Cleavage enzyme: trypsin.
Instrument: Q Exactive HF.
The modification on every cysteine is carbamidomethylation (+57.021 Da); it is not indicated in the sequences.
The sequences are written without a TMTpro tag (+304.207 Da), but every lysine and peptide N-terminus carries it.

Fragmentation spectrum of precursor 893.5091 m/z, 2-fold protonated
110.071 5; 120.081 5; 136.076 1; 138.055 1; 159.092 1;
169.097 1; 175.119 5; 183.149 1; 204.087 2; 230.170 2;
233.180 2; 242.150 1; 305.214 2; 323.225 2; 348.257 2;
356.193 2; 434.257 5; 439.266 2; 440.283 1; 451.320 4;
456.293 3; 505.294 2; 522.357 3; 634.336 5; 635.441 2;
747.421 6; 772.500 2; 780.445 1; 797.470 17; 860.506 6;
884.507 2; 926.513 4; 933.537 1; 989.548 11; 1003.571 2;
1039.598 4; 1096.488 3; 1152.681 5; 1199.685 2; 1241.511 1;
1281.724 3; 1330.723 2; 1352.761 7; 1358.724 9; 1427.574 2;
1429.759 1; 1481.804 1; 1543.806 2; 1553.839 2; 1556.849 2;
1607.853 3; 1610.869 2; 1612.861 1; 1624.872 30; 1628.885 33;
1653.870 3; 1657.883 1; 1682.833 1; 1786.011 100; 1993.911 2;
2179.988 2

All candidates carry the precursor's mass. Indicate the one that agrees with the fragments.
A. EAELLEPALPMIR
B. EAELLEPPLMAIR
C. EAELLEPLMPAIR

The answer is EAELLEPLMPAIR, option C.

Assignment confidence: high
Fragment annotation: {"y1": 175.119, "intact tag": 305.214, "b1": 434.257, "y4-NH3": 439.266, "y4": 456.293, "b2": 505.294, "b3": 634.336, "b4": 747.421, "y7-NH3": 780.445, "y7": 797.470, "b5": 860.506, "prec-H2O²⁺": 884.507, "y8": 926.513, "b6": 989.548, "y9": 1039.598, "y10": 1152.681, "b8": 1199.685, "y11": 1281.724, "b9": 1330.723, "y12": 1352.761, "prec": 1786.011}